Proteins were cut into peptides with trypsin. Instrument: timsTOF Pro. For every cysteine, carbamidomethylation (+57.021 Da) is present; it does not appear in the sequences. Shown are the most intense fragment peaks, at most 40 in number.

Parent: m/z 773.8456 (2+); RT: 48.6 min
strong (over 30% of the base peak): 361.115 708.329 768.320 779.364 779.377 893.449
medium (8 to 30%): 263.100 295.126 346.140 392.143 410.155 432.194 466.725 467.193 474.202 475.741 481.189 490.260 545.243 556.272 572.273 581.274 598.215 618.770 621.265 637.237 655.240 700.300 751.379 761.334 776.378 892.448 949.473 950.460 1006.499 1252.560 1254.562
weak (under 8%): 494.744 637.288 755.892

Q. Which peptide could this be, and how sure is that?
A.
1. DHVDLGAALGGMDFE, near certain

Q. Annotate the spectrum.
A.
b8: 779.364
b7: 708.329
y7: 768.320
internal-GGMD: 361.115
b9: 892.448
y6: 655.240
b11: 1006.499
internal-DF: 263.100
y2: 295.126
b4: 467.193
y3: 410.155
y5: 598.215
b13: 1252.560
b10: 949.473
y3-H2O: 392.143
b6: 637.288
b11-H2O(2+): 494.744

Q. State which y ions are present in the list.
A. y2, y3, y5, y6 and y7.